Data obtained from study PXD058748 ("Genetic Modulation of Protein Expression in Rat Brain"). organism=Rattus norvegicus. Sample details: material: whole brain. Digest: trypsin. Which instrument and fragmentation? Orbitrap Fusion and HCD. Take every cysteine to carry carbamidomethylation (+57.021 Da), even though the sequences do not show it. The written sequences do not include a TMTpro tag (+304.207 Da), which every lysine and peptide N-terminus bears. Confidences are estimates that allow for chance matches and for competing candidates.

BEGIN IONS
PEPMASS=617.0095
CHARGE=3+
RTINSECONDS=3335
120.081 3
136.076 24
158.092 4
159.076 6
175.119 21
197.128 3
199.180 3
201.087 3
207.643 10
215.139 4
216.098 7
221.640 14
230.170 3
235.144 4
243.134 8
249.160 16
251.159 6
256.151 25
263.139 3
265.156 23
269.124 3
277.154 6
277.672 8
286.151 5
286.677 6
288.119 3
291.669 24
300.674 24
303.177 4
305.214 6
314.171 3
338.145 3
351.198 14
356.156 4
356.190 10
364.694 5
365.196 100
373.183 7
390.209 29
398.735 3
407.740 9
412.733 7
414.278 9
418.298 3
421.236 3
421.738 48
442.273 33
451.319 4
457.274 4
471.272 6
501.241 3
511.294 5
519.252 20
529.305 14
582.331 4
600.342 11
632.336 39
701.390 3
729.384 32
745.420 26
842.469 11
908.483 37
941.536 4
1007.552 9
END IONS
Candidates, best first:
- HSAELVYILESQR	confident, 99%
Formula: C76[13C]7H134N20[15N]2O25 | Matched intensity: 88% | Backbone bonds with an ion: 12 of 12 | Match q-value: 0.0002 | Protein: Myotubularin related protein 10 (Mtmr10, G3V810) | Location: 386-398 | Residues whose order the peaks leave open: none
Peak identities: y1 175.12; y2 303.18; y3 390.21; y4 519.25; y5 632.34; y6 745.42; y7 908.48; y8 1007.55; b1 442.27; b1^2+ 221.64; b2 529.31; b2^2+ 265.16; b3 600.34; b3^2+ 300.67; b4 729.38; b4^2+ 365.20; b5 842.47; b5^2+ 421.74; b6 941.54; b6^2+ 471.27; y1-NH3 158.09; y2-NH3 286.15; y3-NH3 373.18; y4-H2O 501.24; b2-H2O 511.29; b2-H2O^2+ 256.15; b3-H2O 582.33; b3-H2O^2+ 291.67; b4-H2O^2+ 356.19; b5-H2O^2+ 412.73; a1 414.28; a4 701.39; internal-SA 159.08; internal-AE 201.09; internal-EL-CO 215.14; internal-SQ 216.10; internal-VY-CO 235.14; internal-EL 243.13; internal-YI-CO 249.16; internal-VY 263.14; internal-YI 277.15; internal-SAE 288.12; internal-AEL 314.17; Imm-Y 136.08; tag ion 305.21